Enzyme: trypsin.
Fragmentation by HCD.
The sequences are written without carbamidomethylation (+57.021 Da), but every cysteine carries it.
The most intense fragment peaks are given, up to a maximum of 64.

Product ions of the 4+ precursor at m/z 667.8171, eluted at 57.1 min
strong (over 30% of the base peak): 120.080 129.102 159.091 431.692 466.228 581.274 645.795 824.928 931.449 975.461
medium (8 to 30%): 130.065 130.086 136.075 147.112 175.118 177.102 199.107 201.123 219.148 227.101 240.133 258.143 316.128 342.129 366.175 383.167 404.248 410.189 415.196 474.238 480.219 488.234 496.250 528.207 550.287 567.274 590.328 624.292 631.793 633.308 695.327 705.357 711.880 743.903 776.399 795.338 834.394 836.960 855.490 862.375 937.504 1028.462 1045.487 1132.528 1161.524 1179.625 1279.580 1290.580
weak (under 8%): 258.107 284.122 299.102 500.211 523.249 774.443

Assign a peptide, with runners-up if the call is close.
[Carbamyl]-TTHLHNDLWEVFSNPEDWKEK (very strong)

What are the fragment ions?
ion	m/z
y1	147.112
y3	404.248
y4	590.328
y5	705.357
y6	834.394
y7	931.449
y7^2+	466.228
y8	1045.487
y8^2+	523.249
y9	1132.528
y10	1279.580
b3	383.167
b4	496.250
b5	633.308
b7	862.375
b7^2+	431.692
b8	975.461
b8^2+	488.234
b9^2+	581.274
b10	1290.580
b10^2+	645.795
b11^2+	695.327
y1-H2O	129.102
y1-NH3	130.086
y2-H2O	258.143
y8-NH3	1028.462
int(PE-CO)	199.107
int(PE)	227.101
int(WE)	316.128
int(PED)	342.129
int(DLW)	415.196
int(LHND)	480.219
int(PEDW)	528.207
immonium F	120.080
immonium W	159.091

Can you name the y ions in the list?
y1, y3, y4, y5, y6, y7, y8, y9 and y10.